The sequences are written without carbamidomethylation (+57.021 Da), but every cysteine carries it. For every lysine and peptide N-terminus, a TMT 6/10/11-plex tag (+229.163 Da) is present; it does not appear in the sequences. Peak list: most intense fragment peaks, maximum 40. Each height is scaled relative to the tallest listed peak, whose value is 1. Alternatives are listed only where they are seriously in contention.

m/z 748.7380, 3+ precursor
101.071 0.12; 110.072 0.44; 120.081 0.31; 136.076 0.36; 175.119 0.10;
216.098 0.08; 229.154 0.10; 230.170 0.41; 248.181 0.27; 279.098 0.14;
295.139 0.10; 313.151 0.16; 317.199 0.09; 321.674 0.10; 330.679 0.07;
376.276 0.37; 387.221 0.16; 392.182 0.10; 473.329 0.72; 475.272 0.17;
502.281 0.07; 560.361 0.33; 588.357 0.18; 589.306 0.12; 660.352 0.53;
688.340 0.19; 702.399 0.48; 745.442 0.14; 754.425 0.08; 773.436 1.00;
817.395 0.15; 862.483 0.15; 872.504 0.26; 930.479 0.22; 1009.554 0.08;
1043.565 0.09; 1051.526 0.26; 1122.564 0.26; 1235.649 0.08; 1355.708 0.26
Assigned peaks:
101.071: immonium Q
120.081: immonium F
136.076: immonium Y
216.098: internal-QS
230.170: cleaved tag
279.098: internal-YD
295.139: internal-QSP-H2O
313.151: internal-QSP
317.199: b1
376.276: y1
392.182: internal-LYD
473.329: y2
502.281: b3
560.361: y3
660.352: b5
745.442: a6
773.436: b6
862.483: y6
1009.554: y7
1051.526: b8
1122.564: b9
1235.649: b10
Likeliest peptide: SGQSALYDALFSSQSPK
Estimated probability: 0.99
Alternatives: none
Formula: C94[13C]8H160N22[15N]2O32 | Monoisotopic mass: 2243.1840 Da | Precursor mass error: +3.7 ppm | Cleavages seen: 11 of 16 | Measured neutral mass: 2243.192 Da | Order taken from the database: G2-Q3, S4-A5, Y7-D8, S12-Q14

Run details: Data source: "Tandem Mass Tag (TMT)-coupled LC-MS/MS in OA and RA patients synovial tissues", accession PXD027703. Material from Homo sapiens was analysed. Synovial tissue lysed in SDT buffer (SDS, Tris, DTT), trypsin digestion, TMT labelling, high pH reversed-phase fractionation into fractions, LC-MS/MS on Q Exactive. Recorded for this sample: run type: fraction series; material: synovial tissue; mixed groups: rheumatoid arthritis pools and osteoarthritis pools; extract: high pH reversed-phase peptide fraction. Peptides were generated by digestion with trypsin. Acquisition: HCD on Q Exactive.